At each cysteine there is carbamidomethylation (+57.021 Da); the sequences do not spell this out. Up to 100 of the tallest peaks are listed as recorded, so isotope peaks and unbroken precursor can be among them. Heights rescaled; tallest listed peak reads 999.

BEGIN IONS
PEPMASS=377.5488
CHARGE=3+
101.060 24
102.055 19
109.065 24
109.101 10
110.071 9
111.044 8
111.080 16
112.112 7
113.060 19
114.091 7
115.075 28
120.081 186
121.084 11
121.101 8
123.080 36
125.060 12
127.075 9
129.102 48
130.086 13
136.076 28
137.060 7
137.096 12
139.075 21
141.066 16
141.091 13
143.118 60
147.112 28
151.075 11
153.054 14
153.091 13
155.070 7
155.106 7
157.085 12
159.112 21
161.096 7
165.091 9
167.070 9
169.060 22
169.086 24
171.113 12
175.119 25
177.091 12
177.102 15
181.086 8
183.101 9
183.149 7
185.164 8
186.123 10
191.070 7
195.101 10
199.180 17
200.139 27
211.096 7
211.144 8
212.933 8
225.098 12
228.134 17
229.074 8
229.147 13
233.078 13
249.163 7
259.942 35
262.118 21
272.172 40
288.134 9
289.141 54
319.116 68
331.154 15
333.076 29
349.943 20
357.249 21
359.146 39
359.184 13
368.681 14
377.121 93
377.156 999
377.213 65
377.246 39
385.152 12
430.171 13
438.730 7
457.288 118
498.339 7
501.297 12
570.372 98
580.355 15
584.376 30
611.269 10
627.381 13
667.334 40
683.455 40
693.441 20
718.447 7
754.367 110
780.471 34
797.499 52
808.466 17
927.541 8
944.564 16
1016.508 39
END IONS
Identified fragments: y1 +R (175.119); y2 +P (272.172); y4 +GK (457.288); y4++ (229.147); y5 +L (570.372); y6 +L (683.455); y7 +N (797.499); y8 +F (944.564); y9++ +G (501.297); y7-NH3 (780.471); y8-NH3 (927.541); b2-H2O (169.060); b4-H2O (430.171); a1 (102.055); Imm-F (120.081); Imm-F isotope (121.084)
ID: EGFNLLGKPR - 99%
Formula: C51H83N15O14
Calculated mass: 1129.6244 Da
Intensity explained: 21%
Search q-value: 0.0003
Residues whose order the peaks leave open: G7-K8

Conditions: The sample originates from Nicotiana benthamiana. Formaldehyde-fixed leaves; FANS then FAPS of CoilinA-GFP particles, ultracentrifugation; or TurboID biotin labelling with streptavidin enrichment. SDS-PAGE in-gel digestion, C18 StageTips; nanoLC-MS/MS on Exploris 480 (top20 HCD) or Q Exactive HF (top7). Recorded for this sample: material: leaf nuclear fractions and isolated Cajal bodies; extract: fluorescence-activated sorted nuclei and particles, crosslink reversed; method: label-free, Orbitrap Exploris 480, top20 HCD; pooled peak list. The protease used was trypsin. These are deconvoluted peaks, so an ion of higher charge, the precursor included, can appear at its 1+ m/z.